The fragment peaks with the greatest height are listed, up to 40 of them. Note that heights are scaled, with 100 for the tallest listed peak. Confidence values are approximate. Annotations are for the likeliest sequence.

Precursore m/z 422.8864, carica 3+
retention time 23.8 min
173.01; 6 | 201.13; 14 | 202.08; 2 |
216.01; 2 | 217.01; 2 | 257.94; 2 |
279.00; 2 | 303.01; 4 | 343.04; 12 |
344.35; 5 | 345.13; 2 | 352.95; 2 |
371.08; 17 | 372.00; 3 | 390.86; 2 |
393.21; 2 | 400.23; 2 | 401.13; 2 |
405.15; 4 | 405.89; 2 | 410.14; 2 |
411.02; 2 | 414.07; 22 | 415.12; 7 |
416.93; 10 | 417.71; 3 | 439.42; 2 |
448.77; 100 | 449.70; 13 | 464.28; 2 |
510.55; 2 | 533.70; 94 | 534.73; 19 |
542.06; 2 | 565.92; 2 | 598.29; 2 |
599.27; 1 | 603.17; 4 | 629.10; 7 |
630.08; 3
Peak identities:
201.13  b2
257.94  b3
343.04  a4
371.08  b4
372.00  b4 13C
400.23  y7 2+
416.93  precursor-H2O 3+
448.77  y8 2+
533.70  y10 2+
598.29  y11 2+
Suggested sequence: AEGIPTESHAVR (confidence 0.99)
Precursor error: +0.8 ppm
Matched intensity: 67%
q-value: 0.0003

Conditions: Enzymatic digestion was performed using trypsin. Frag. method: CID. Fragments were measured at unit resolution, so match them within 0.5 m/z.